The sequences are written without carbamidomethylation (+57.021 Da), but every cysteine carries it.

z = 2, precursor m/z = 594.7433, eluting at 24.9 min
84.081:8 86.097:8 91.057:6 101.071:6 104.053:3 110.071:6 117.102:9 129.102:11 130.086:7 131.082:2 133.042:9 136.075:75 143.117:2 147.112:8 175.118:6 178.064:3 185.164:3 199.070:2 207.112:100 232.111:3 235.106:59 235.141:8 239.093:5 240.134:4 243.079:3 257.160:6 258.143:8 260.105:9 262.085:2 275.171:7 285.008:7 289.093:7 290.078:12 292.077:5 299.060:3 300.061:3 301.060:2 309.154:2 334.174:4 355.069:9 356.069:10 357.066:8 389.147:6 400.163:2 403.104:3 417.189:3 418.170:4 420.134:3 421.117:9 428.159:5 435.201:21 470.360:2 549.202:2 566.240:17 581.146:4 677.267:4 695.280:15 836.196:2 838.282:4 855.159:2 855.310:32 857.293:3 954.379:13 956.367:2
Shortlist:
1. AYVCEMCQK (firm, 99%)
PTMs: only the fixed ones; Formula: C48H77N13O16S3; Precursor error: -4.4 ppm; Protein: Large ribosomal subunit protein bL28 (rpmB, A0A0K2GBJ7); Location: 2-10; Neutral mass: 1187.472 Da; Residues whose order the peaks leave open: A1-Y2
Fragment annotation: 84.081: K-NH3 immonium; 101.071: Q immonium; 104.053: M immonium; 129.102: y1-H2O; 130.086: y1-NH3; 133.042: C(cam) immonium; 136.075: Y immonium; 147.112: y1; 207.112: a2; 232.111: int VC-CO; 235.106: b2; 257.160: y2-H2O; 258.143: y2-NH3; 260.105: int VC; 262.085: int CE-CO; 275.171: y2; 289.093: int CQ; 290.078: int CE; 292.077: int MC; 334.174: b3; 389.147: int VCE; 417.189: y3-H2O; 418.170: y3-NH3; 420.134: int MCQ; 421.117: int CEM; 428.159: y6++; 435.201: y3; 566.240: y4; 581.146: int CEMC; 677.267: y5-H2O; 695.280: y5; 838.282: y6-NH3; 855.310: y6; 954.379: y7

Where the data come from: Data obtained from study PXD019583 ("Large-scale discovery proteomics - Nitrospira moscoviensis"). Sample from Nitrospira moscoviensis. The sample: run type: fraction series; strain: M-1; genome: NZ_CP011801.1; material: cells; medium: NOB mineral salts medium with nitrite; setting: membrane bioreactor, steady state; extract: soluble protein fraction, high pH reversed-phase fractionated; fraction: high pH fraction 3. The digestion used trypsin. Tandem mass spectra were obtained on Q Exactive.